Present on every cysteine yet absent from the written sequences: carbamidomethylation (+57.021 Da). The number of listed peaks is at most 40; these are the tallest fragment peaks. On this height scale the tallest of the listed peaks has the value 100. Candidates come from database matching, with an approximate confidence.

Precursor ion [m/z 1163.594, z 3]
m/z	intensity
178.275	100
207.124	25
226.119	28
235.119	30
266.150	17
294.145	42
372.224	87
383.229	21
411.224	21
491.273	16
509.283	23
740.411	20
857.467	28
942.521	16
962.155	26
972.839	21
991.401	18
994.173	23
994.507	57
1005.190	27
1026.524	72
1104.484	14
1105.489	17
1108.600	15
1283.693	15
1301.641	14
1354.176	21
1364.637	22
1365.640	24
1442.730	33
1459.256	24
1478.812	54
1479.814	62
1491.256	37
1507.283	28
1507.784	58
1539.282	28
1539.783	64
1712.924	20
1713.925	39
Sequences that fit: {"QTVVPPPMCTYQLLFPHPVN[Deamidated]QVTFLAHPQK": "20%", "QTVVPPPMCTYQLLFPHPVNQ[Deamidated]VTFLAHPQK": "5%", "another sequence or form": "75%"}
Localization is not certain.
Precursor neutral mass: 3487.760 Da
Peak assignments (first sequence): y3 372.224, b4-17 411.224, y4 509.283, y13^2 740.411, y15^2 857.467, y11 1283.693, y13 1479.814, y15 1713.925

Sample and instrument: The protein sample was treated with trypsin for digestion. The peptides were measured on Orbitrap Fusion Lumos.